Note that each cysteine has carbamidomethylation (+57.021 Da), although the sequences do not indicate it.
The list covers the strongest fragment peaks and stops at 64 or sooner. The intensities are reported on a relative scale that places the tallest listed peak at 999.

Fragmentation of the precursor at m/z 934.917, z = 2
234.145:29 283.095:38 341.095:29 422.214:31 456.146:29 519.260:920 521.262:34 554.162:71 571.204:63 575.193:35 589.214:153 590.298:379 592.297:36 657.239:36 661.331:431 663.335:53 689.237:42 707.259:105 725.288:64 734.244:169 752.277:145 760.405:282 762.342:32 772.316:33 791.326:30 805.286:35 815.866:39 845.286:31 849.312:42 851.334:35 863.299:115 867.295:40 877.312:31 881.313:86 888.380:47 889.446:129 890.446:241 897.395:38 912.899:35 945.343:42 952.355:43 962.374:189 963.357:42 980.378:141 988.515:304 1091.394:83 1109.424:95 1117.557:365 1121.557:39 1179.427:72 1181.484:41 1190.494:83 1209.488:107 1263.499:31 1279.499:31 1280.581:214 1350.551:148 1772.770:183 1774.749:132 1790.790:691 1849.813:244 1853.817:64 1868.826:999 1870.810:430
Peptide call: ETDENYEVEVAAPGMSK [99%]
Chemical formula: C78H121N19O32S; Monoisotopic mass: 1867.8146 Da; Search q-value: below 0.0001; Protein: Heat shock protein Hsp20 (Fjoh_4413, A5FBJ9); Protein positions: 49-65; Organism: Flavobacterium johnsoniae; Order taken from the database: E1-D3, E4-N5, G14-M15, S16-K17
Explained peaks: y2 at 234.145; y4 at 422.214; y5 at 519.260; b5-H2O at 571.204; b5 at 589.214; y6 at 590.298; y7 at 661.331; b6 at 752.277; y8 at 760.405; y14^2+ at 762.342; b7-H2O at 863.299; b7 at 881.313; y9 at 889.446; b8-H2O at 962.374; b8-NH3 at 963.357; b8 at 980.378; y10 at 988.515; b9 at 1109.424; y11 at 1117.557; b10-H2O at 1190.494; b12 at 1350.551; prec at 1868.826

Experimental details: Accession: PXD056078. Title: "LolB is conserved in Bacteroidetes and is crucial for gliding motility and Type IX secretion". organism=Flavobacterium johnsoniae. Protein cleavage by trypsin. Source instrument: timsTOF Pro.